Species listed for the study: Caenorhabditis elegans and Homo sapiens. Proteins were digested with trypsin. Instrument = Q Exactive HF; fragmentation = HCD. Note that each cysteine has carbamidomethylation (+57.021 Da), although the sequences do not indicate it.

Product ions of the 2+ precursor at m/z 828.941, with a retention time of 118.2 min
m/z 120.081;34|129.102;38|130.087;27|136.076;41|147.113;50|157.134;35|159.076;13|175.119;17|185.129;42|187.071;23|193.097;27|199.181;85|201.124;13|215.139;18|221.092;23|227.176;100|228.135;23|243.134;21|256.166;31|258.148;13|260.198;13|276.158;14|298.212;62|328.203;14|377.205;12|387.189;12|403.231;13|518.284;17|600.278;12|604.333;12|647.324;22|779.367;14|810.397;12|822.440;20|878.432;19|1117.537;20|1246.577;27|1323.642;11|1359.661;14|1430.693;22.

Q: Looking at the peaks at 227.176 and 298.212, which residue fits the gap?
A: The distance between the peaks is 71.036, which fits the residue mass of alanine (A), 71.037.

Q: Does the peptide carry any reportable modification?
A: No reportable modification.

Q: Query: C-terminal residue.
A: K (lysine).

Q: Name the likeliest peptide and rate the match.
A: ILALEDQNLELEEK, secure

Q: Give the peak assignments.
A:
ion	m/z
b2	227.18
a2	199.18
b3	298.21
y1	147.11
int LA	185.13
y1-H2O	129.10
int LA-CO	157.13
y1-NH3	130.09
y10	1246.58
int NL	228.14
y5	647.32
y12	1430.69
int LE	243.13
y9	1117.54
int LE-CO	215.14
y4	518.28
y2	276.16
y11	1359.66
y2-H2O	258.15
y3-H2O	387.19

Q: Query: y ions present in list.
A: y1, y2, y4, y5, y9, y10, y11 and y12.

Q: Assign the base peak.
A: m/z 227.176 is due to b2, that is, the first 2 residues (IL), charge 1+.

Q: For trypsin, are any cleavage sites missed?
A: No missed sites.

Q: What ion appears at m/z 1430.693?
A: m/z 1430.693 is y12: the last 12 residues (ALEDQNLELEEK), charge 1+.